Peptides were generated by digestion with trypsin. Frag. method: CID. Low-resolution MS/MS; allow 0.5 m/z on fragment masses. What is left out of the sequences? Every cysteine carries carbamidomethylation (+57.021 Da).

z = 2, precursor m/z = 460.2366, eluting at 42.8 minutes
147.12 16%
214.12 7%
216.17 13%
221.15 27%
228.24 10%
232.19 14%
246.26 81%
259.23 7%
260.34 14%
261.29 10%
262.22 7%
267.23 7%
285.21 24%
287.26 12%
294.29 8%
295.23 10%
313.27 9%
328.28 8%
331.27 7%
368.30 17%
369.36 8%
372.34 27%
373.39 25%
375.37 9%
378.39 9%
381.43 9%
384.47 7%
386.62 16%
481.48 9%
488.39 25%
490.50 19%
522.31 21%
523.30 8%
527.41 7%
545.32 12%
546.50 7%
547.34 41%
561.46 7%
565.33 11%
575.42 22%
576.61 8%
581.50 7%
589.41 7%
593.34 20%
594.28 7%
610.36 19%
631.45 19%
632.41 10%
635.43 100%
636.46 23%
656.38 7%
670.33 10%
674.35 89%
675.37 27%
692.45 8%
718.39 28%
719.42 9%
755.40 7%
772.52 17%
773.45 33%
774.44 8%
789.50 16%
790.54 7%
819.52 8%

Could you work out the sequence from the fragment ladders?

The precursor is at m/z 460.2366, its charge is 2+, and its neutral mass is 918.459 Da.

y ions, from the C-terminus, starting at water plus a proton (19.018):
y1 147.12: +128.10 = K/Q
y2 246.26: +99.14 = V
y3 375.37: +129.11 = E
y4 488.39: +113.02 = L/I
y5 635.43: +147.04 = F
y6 772.52: +137.09 = H
Step from the last y ion to MH+: 146.95 = a gap consistent with F, or M(+15.99)

b series, read from the N-terminus, starting from a proton (1.007):
b2 285.21: +284.20 = possibly F + H, or H + M(+15.99), or K/Q + R
b4 545.32: +260.11 = possibly E + M, or F + L/I, or L/I + M(+15.99), or P + Y
b5 674.35: +129.03 = E
b6 773.45: +99.10 = V
Last b -> MH+ - H2O (whole peptide): 128.01 = K/Q

These steps get as far as [146.95 Da]HFLEV(K/Q), leaving the gaps open. L = Leu or Ile.

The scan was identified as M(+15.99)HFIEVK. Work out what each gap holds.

Gap 146.95 -> M(+15.99) (147.035)
Whole peptide: calculated 918.463 Da, measured 918.459.

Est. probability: 99%
Fragment assignments:
635.43: y5
674.35: b5
246.26: y2
773.45: b6
675.37: b5 isotope
488.39: y4
285.21: b2
636.46: y5 isotope
772.52: y6
147.12: y1
545.32: b4
228.24: y2-H2O
375.37: y3
774.44: b6 isotope
267.23: b2-H2O
527.41: b4-H2O
656.38: b5-H2O